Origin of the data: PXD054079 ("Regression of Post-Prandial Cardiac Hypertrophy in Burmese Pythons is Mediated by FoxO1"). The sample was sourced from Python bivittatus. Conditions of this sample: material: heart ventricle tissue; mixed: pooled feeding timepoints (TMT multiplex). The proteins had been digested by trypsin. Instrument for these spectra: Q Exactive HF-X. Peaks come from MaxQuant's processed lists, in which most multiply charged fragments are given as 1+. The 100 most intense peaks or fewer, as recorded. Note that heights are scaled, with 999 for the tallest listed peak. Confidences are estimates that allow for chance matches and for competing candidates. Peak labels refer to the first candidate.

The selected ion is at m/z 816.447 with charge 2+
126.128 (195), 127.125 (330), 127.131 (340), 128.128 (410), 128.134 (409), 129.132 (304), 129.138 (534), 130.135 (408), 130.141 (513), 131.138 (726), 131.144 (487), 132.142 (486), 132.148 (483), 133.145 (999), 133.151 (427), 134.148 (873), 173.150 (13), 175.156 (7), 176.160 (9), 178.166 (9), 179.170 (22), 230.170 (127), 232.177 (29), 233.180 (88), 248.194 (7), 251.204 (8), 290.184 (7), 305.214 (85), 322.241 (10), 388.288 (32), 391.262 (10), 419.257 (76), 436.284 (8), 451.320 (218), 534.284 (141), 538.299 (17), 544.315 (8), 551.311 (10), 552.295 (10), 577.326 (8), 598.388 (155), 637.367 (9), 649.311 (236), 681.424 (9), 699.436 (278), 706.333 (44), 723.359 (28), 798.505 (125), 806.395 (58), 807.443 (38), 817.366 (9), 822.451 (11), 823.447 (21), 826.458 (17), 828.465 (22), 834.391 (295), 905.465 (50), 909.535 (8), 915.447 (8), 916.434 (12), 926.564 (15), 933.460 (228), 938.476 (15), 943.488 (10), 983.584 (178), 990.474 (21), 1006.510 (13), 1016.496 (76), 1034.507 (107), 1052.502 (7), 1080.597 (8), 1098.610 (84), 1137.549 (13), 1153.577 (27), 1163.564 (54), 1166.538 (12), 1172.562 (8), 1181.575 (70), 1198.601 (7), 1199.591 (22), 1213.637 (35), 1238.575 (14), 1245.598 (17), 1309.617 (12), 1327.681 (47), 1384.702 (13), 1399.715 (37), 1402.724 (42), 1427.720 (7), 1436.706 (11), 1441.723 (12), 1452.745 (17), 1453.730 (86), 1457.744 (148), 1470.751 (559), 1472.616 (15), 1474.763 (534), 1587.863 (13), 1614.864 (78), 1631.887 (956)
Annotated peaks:
m/z 451.32: y1
m/z 598.39: y2
m/z 699.44: y3
m/z 798.51: y4
m/z 926.56: y5
m/z 983.58: y6
m/z 1098.61: y7
m/z 1213.64: y8
m/z 419.26: b1
m/z 534.28: b2
m/z 649.31: b3
m/z 706.33: b4
m/z 834.39: b5
m/z 933.46: b6
m/z 1034.51: b7
m/z 1181.58: b8
m/z 681.42: y3-H2O
m/z 909.54: y5-NH3
m/z 1080.60: y7-H2O
m/z 915.45: b6-H2O
m/z 916.43: b6-NH3
m/z 1016.50: b7-H2O
m/z 1163.56: b8-H2O
m/z 391.26: a1
m/z 806.40: a5
m/z 905.47: a6
m/z 1006.51: a7
m/z 1153.58: a8
m/z 807.44: precursor-H2O²⁺
m/z 1631.89: precursor
m/z 305.21: intact tag
m/z 126.13: tag reporter
m/z 127.13: tag reporter
m/z 127.13: tag reporter
m/z 128.13: tag reporter
m/z 128.13: tag reporter
m/z 129.13: tag reporter
m/z 129.14: tag reporter
m/z 130.14: tag reporter
m/z 130.14: tag reporter
m/z 131.14: tag reporter
m/z 131.14: tag reporter
m/z 132.14: tag reporter
m/z 132.15: tag reporter
m/z 133.15: tag reporter
m/z 133.15: tag reporter
m/z 134.15: tag reporter
Peptide call: (tmtpro)-NDDGQVTFK(tmtpro), very high, 99%
Monoisotopic mass: 1630.8812 Da | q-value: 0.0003 | Species: Python bivittatus | Precursor neutral mass: 1630.879 Da